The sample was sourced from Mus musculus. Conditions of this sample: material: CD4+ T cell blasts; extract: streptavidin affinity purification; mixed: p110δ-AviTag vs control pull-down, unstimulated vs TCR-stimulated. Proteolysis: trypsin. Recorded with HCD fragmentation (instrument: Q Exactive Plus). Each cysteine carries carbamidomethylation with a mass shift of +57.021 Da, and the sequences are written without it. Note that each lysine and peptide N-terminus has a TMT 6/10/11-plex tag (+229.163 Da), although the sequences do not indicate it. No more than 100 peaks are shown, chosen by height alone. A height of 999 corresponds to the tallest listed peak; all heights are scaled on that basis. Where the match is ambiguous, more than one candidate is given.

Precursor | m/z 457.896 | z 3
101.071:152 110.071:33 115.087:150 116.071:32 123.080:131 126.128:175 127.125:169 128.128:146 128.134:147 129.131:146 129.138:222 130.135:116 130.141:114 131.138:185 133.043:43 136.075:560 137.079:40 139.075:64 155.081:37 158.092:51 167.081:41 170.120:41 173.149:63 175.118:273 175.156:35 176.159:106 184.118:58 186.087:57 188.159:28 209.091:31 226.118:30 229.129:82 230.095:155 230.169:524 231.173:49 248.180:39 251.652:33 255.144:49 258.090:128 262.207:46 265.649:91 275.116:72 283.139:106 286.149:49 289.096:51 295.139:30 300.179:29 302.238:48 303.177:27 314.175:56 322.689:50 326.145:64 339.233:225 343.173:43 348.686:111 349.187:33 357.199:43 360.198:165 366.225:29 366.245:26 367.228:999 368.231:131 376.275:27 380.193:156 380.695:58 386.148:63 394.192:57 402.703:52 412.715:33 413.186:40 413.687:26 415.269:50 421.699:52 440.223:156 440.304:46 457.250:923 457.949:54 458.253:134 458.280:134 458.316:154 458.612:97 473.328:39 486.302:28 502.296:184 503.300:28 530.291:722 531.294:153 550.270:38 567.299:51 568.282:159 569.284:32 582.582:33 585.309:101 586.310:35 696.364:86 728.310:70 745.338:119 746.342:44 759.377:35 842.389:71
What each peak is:
175.118: y(1) +R
303.177: y(2) +Q
360.198: y(3) +G
229.129: y(4)^2+ +P
585.309: y(5) +Q
745.338: y(6) +C
842.389: y(7) +P
421.699: y(7)^2+
367.228: b(1) +H
184.118: b(1)^2+
530.291: b(2) +Y
265.649: b(2)^2+
314.175: b(3)^2+ +P
394.192: b(4)^2+ +C
158.092: y(1)-NH3
286.149: y(2)-NH3
343.173: y(3)-NH3
440.223: y(4)-NH3
568.282: y(5)-NH3
728.310: y(6)-NH3
413.186: y(7)-NH3^2+
339.233: a(1)
502.296: a(2)
155.081: PG internal
186.087: GQ internal
226.118: QP internal
230.095: PC-CO internal
258.090: PC internal
283.139: QPG internal
289.096: CQ internal
386.148: PCQ internal
101.071: Imm-Q
110.071: Imm-H
133.043: Imm-C(cam)
136.075: Imm-Y
230.169: tag ion
126.128: reporter
127.125: reporter
128.128: reporter
128.134: reporter
129.131: reporter
129.138: reporter
130.135: reporter
130.141: reporter
131.138: reporter
137.079: Imm-Y M+1
231.173: tag ion M+1
368.231: b(1) M+1
413.687: y(7)-NH3^2+ M+1
503.300: a(2) M+1
531.294: b(2) M+1
569.284: y(5)-NH3 M+1
586.310: y(5) M+1
746.342: y(6) M+1
Top hit: HYPCQPGQR (99%)
Chemical formula: C56[13C]4H91N18[15N]O16S
Intensity explained: 68%
Cleavages seen: 8 of 8
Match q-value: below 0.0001
Protein match: Tumor necrosis factor receptor superfamily member 18 (Tnfrsf18, O35714)
Residues: 79-87
Taxon: Mus musculus
Precursor neutral mass: 1370.666 Da
Order not fixed by the main ion series: none